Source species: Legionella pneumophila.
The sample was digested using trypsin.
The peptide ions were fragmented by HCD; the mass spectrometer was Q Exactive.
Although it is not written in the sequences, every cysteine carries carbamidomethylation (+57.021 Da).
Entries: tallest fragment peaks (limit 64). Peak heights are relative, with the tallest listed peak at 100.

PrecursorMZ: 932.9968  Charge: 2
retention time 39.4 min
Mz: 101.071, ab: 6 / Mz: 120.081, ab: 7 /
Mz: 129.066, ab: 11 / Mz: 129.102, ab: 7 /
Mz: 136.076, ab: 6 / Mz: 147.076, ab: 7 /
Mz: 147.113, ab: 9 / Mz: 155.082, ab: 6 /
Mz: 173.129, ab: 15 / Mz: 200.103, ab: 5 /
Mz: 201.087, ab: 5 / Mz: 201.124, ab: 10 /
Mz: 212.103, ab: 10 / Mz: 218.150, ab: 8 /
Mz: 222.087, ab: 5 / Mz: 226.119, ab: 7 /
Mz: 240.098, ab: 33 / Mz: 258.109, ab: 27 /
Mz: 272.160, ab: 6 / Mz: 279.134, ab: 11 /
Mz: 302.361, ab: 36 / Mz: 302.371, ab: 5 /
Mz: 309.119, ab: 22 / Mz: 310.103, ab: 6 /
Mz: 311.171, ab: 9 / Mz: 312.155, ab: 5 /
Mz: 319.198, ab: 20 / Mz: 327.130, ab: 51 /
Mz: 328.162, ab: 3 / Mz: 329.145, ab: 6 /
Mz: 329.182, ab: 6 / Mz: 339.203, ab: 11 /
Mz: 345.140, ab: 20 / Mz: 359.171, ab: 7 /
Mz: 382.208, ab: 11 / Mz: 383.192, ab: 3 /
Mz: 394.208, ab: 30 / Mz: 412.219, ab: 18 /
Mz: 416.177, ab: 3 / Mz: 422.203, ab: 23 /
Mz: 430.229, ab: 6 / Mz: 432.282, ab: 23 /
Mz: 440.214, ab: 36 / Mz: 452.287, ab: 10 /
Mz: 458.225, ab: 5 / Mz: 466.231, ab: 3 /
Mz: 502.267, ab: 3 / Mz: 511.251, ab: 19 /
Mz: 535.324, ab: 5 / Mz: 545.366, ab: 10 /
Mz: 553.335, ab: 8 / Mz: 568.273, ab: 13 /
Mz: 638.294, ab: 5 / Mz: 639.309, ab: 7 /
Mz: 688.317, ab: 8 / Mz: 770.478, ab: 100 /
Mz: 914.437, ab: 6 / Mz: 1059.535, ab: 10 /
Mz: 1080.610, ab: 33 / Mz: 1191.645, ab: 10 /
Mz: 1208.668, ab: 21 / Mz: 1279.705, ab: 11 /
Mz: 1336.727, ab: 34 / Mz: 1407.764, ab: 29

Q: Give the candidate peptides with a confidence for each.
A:
1. EQSIAGAQFYPGAIITAK | 99%

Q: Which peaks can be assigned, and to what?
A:
* 101.071 = imm. Q
* 120.081 = imm. F
* 129.066 = internal AG
* 129.102 = y1-H2O
* 136.076 = imm. Y
* 147.113 = y1
* 155.082 = internal PG
* 200.103 = internal AQ
* 201.124 = y2-NH3
* 218.150 = y2
* 226.119 = internal PGA
* 240.098 = b2-H2O
* 258.109 = b2
* 272.160 = internal SIA
* 311.171 = internal QSI-H2O
* 319.198 = y3
* 327.130 = b3-H2O
* 328.162 = internal AGAQ
* 329.182 = internal QSI
* 339.203 = internal PGAI
* 345.140 = b3
* 430.229 = a4
* 432.282 = y4
* 440.214 = b4-H2O
* 452.287 = internal PGAII
* 458.225 = b4
* 511.251 = b5-H2O
* 545.366 = y5
* 553.335 = internal PGAIIT
* 568.273 = b6-H2O
* 639.309 = b7-H2O
* 770.478 = y8
* 914.437 = b9-H2O
* 1080.610 = y10
* 1191.645 = y11-NH3
* 1208.668 = y11
* 1279.705 = y12
* 1336.727 = y13
* 1407.764 = y14

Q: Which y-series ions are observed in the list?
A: y1, y2, y3, y4, y5, y8, y10, y11, y12, y13 and y14.